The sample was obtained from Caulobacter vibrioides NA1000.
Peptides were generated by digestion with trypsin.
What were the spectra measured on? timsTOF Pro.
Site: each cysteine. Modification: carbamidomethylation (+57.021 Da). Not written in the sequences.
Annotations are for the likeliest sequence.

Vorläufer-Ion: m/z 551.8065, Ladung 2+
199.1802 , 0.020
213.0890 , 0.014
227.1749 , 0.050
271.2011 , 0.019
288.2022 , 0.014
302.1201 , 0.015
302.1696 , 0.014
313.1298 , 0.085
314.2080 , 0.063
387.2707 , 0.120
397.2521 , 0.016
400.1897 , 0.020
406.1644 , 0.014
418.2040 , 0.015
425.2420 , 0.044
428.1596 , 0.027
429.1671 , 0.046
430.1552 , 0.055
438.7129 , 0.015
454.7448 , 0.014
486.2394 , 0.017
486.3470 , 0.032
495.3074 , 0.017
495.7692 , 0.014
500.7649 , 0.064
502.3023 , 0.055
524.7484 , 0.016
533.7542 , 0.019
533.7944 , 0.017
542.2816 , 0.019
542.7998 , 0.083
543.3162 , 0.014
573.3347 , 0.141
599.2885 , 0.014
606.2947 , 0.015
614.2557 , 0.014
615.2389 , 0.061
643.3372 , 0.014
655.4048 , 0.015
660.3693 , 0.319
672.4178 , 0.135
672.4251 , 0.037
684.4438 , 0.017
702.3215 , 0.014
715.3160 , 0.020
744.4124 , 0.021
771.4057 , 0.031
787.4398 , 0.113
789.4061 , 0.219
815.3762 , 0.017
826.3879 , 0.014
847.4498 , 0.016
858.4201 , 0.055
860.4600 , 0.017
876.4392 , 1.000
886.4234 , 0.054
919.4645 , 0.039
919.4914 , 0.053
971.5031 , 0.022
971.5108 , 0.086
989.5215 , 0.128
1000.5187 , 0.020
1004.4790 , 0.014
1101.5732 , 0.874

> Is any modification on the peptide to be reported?
The answer is no.

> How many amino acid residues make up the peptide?
It contains 10 residues.

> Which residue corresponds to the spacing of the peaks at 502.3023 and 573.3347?
Gap of 71.0324 observed, consistent with residue mass 71.0371 for alanine (A).

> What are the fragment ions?
387.2707 -> y3, 502.3023 -> y4, 573.3347 -> y5, 660.3693 -> y6, 789.4061 -> y7, 876.4392 -> y8, 989.5215 -> y9, 227.1749 -> b2, 314.2080 -> b3, 643.3372 -> y6-17, 771.4057 -> y7-18, 858.4201 -> y8-18, 971.5108 -> y9-18, 425.2420 -> b4-18, 199.1802 -> a2, 542.7998 -> parent-18(2+)

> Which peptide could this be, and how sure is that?
LLSESADLVR
Certainty: very strong